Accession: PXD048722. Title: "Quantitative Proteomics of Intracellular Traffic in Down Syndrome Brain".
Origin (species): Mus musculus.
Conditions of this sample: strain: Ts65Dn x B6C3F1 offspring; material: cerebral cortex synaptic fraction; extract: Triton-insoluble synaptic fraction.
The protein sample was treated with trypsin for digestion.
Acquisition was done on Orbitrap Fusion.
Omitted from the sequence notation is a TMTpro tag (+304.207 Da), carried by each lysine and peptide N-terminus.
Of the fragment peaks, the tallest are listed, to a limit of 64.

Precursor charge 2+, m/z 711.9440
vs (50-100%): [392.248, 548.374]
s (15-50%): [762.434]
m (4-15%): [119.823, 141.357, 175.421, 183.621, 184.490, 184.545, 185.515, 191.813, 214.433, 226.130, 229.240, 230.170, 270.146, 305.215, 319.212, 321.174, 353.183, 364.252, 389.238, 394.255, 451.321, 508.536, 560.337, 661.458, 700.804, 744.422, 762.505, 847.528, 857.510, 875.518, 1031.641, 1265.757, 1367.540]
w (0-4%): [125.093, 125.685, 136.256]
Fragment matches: 451.321 = y1 +K, 548.374 = y2 +P, 661.458 = y3 +L, 762.505 = y4 +T, 1031.641 = y7 +PAT, 392.248 = b1 +S, 560.337 = b3 +PA, 762.434 = b5 +TT, 875.518 = b6 +L, 744.422 = b5-H2O, 857.510 = b6-H2O, 364.252 = a1, 847.528 = a6, 270.146 = internal PAT, 305.215 = whole tag
ID: SPATTLPK - 0.99
Protein's organism: Mus musculus
Observed mass: 1421.873 Da